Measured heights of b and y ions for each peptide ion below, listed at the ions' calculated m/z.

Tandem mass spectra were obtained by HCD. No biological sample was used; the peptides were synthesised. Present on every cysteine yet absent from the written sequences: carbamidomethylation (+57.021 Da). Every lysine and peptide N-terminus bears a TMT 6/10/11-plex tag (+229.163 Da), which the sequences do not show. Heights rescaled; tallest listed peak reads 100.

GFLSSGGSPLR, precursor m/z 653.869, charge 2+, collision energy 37
175.119 100 y1
287.192 29 b1
288.203 3 y2
385.256 15 y3
434.260 37 b2
437.243 2 y9++
472.288 3 y4
529.309 14 y5
547.344 31 b3
586.331 10 y6
634.376 24 b4
673.363 15 y7
721.408 14 b5
760.395 34 y8
778.430 13 b6
835.451 38 b7
873.479 22 y9
922.483 69 b8
1019.536 3 b9
1020.547 16 y10

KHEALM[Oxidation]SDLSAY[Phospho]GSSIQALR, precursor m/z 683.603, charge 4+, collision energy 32
175.119 14 y1
288.203 9 y2
359.240 19 y3
395.567 8 b6+++
462.787 7 b4++
462.920 45 b8+++
487.299 32 y4
519.329 9 b5++
529.625 10 b10+++
573.271 12 y10++
592.847 10 b6++
600.383 13 y5
616.787 9 y11++
687.415 23 y6
693.876 100 b8++
750.418 43 b9++
774.447 10 y7
793.934 21 b10++
829.453 15 b11++
831.468 49 y8
950.968 6 b12++
1074.498 24 y9
1145.535 13 y10
1232.567 10 y11

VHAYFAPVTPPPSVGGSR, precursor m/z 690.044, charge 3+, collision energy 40
175.119 27 y1
233.652 36 b2++
269.171 41 b3++
329.239 38 b1
330.177 21 y7++
350.703 49 b4++
376.194 10 y4
378.704 44 y8++
424.237 26 b5++
427.230 12 y9++
459.755 13 b6++
466.298 83 b2
475.262 13 y5
537.335 100 b3
562.294 17 y6
659.347 62 y7
700.398 73 b4
756.400 67 y8
847.466 49 b5
853.453 100 y9
918.503 30 b6
954.500 21 y10
1053.569 7 y11
1150.621 24 y12
1221.659 8 y13